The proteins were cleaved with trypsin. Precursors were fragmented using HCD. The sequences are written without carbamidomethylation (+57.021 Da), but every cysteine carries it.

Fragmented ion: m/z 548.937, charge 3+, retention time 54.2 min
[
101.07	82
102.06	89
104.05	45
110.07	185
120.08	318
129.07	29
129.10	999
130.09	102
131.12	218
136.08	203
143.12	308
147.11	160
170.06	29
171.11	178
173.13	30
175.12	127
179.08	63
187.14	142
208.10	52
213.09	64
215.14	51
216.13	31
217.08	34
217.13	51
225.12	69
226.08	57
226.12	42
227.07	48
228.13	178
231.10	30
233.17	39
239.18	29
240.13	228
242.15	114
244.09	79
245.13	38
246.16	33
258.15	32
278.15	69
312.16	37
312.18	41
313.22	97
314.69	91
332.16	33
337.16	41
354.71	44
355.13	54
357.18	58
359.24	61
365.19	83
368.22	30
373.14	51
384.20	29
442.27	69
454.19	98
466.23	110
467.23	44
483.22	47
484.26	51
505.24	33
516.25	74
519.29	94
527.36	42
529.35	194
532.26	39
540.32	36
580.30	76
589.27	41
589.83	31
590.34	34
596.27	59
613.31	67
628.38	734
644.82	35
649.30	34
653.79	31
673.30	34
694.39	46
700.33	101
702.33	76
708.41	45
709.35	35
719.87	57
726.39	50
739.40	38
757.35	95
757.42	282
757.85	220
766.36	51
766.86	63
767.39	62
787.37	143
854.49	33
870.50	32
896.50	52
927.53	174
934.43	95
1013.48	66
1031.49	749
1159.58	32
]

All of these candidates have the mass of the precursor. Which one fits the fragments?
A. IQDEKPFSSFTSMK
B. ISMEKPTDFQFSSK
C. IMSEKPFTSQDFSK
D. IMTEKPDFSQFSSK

A
The b and y ions that match come to 17 for A, 4 for B, 4 for C and 4 for D.

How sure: very high
What each peak is: y1 at 147.11; y2 at 278.15; y3 at 365.19; y4 at 466.23; y5 at 613.31; y6 at 700.33; y7 at 787.37; y8 at 934.43; y9 at 1031.49; y9 2+ at 516.25; y10 at 1159.58; y10 2+ at 580.30; y11 2+ at 644.82; y12 2+ at 702.33; y13 2+ at 766.36; b2 at 242.15; b3 at 357.18; y1-H2O at 129.10; y1-NH3 at 130.09; y9-H2O at 1013.48; y13-H2O 2+ at 757.35; y13-NH3 2+ at 757.85; b2-NH3 at 225.12; int(PFS) at 332.16; int(QDE-H2O) at 355.13; int(QDE) at 373.14; imm. Q at 101.07; imm. E at 102.06; imm. M at 104.05; imm. F at 120.08; y13 2+ isotope at 766.86